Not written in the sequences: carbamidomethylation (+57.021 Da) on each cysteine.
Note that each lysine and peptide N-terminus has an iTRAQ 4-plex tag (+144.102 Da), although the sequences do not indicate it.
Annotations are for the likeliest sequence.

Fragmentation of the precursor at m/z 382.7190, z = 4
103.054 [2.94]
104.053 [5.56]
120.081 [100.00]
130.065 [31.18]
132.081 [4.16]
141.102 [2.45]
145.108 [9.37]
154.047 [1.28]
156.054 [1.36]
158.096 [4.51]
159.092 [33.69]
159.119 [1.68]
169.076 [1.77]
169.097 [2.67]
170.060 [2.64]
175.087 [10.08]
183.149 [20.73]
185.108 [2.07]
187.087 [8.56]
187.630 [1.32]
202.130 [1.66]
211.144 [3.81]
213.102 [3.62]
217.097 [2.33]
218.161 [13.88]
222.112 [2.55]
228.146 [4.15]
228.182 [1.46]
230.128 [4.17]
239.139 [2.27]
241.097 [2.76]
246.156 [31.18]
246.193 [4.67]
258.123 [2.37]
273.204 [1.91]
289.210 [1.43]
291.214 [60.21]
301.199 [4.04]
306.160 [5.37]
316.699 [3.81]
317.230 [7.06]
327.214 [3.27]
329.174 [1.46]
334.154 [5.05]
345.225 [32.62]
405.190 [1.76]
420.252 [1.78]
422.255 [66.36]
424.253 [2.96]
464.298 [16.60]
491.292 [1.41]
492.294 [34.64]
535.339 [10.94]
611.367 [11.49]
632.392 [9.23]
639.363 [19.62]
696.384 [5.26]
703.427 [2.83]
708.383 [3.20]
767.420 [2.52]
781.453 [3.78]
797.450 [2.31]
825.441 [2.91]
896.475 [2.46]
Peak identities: 291.214 [y1]; 422.255 [y2]; 535.339 [y3]; 632.392 [y4]; 316.699 [y4²⁺]; 703.427 [y5]; 246.156 [b1]; 345.225 [b2]; 492.294 [b3]; 639.363 [b4]; 825.441 [b5]; 896.475 [b6]; 273.204 [y1-H2O]; 327.214 [b2-H2O]; 218.161 [a1]; 317.230 [a2]; 464.298 [a3]; 611.367 [a4]; 797.450 [a5]; 141.102 [internal AP-CO]; 169.097 [internal AP]; 183.149 [internal PI-CO]; 211.144 [internal PI]; 230.128 [internal WA-CO]; 258.123 [internal WA]; 306.160 [internal FW-CO]; 334.154 [internal FW]; 405.190 [internal FWA]; 104.053 [M immonium]; 120.081 [F immonium]; 159.092 [W immonium]; 145.108 [whole tag]
Sequence: TVFFWAPIMK
Estimated confidence: confident, 99%
Not ruled out: none
Elemental formula: C71[13C]6H114N14[15N]2O14S | Matched intensity: 81% | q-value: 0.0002 | Taxon: Mus musculus | Precursor neutral mass: 1526.847 Da | Residues whose order the peaks leave open: none

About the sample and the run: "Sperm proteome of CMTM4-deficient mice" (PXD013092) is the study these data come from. The biological source of the sample is Mus musculus. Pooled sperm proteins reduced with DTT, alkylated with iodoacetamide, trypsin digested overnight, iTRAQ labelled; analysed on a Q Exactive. The sample was digested using trypsin. Tandem mass spectra were obtained on Q Exactive.